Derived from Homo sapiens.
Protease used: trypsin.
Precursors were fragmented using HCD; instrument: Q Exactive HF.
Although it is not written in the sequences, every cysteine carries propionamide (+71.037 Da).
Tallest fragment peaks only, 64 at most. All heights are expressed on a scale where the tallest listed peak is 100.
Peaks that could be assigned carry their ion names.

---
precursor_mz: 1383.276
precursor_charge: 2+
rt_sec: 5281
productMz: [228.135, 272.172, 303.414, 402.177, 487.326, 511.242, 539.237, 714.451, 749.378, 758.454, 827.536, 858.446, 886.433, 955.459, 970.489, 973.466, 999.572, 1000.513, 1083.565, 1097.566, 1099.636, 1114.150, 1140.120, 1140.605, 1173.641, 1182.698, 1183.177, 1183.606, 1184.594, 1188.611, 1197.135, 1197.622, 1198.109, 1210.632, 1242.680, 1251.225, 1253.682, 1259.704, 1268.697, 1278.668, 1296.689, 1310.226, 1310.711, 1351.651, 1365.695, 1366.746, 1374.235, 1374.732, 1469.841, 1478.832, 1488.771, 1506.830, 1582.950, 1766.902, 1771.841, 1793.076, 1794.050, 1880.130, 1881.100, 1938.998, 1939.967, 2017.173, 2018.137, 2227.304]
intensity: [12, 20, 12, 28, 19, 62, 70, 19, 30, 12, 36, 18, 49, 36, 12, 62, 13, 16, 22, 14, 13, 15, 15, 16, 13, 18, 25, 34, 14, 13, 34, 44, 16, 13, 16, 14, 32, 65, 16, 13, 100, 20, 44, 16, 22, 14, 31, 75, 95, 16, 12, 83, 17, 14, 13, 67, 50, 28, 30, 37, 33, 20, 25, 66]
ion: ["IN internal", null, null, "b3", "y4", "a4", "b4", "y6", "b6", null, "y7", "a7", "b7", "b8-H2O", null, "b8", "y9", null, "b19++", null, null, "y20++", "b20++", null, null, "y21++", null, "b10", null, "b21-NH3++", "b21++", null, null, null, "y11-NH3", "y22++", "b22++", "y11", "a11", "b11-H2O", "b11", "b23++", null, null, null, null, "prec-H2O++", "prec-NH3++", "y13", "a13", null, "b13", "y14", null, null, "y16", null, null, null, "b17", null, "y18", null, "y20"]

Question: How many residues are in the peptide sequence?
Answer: 24 residues.

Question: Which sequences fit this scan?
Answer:
1. YTHHPLHSPLLPLPYGDINLNLLK [0.90]